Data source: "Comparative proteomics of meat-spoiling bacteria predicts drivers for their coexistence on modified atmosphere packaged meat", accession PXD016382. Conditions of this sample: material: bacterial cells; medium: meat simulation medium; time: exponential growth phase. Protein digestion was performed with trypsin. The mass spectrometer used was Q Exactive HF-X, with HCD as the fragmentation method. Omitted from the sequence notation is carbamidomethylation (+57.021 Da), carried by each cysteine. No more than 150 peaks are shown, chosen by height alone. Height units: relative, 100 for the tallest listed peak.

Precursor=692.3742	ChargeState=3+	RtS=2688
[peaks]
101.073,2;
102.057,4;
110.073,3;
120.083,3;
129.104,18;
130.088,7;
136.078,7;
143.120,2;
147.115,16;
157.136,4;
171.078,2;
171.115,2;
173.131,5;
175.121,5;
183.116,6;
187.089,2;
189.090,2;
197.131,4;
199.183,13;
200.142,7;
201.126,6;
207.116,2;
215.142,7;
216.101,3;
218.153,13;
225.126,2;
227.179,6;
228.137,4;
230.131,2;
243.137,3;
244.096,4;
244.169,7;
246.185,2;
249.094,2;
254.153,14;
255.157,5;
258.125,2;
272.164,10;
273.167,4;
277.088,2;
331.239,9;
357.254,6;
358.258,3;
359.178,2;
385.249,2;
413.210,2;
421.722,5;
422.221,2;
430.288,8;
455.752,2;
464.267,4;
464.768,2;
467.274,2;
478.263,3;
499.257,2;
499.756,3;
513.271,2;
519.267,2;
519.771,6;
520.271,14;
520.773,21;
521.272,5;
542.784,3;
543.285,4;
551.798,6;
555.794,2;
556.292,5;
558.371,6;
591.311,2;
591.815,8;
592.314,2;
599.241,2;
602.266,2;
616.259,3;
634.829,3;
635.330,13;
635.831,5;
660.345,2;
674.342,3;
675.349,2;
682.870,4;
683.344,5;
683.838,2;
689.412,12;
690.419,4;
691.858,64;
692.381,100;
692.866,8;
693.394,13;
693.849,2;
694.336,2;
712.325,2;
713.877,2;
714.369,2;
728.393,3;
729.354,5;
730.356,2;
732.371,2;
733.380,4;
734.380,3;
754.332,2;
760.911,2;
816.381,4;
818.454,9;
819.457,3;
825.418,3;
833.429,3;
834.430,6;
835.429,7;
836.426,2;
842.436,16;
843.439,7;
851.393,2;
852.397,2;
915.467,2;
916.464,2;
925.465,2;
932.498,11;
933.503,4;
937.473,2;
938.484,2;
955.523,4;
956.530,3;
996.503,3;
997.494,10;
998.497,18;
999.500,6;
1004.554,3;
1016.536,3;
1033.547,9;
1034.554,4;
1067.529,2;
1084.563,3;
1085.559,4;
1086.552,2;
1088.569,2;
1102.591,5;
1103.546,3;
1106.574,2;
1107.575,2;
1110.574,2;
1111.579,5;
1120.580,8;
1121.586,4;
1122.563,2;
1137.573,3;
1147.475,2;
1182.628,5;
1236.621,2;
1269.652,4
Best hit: LLKEDENLSTNEMQVIAK
Confidence: 99%
PTMs: none
Formula: C88H151N23O32S
Monoisotopic mass: 2074.0616 Da
Precursor error: +18.8 ppm
From protein: PhzF family phenazine biosynthesis protein (RAK27_14835, A0AAW9KA16)
Protein positions: 24-41
Organism: Carnobacterium maltaromaticum
Precursor neutral mass: 2074.101 Da
Order taken from the database: K3-E6, Q14-V15
Interpreted peaks: 101.073: imm(Q), 102.057: imm(E), 129.104: y1-18, 130.088: y1-17, 147.115: y1, 199.183: a2, 200.142: y2-18, 201.126: y2-17, 218.153: y2, 227.179: b2, 331.239: y3, 359.178: int(MQV), 413.210: b7-17(2+), 421.722: b7(2+), 422.221: b7(2+) 13C, 478.263: b8(2+), 513.271: b9-17(2+), 558.371: y5, 689.412: y6, 690.419: y6 13C, 728.393: b6, 818.454: y7, 819.457: y7 13C, 842.436: b7, 843.439: b7 13C, 852.397: y15-17(2+), 915.467: y8-17, 916.464: y8-17 13C, 932.498: y8, 933.503: y8 13C, 955.523: b8, 956.530: b8 13C, 1033.547: y9, 1034.554: y9 13C, 1103.546: y10-17, 1120.580: y10, 1121.586: y10 13C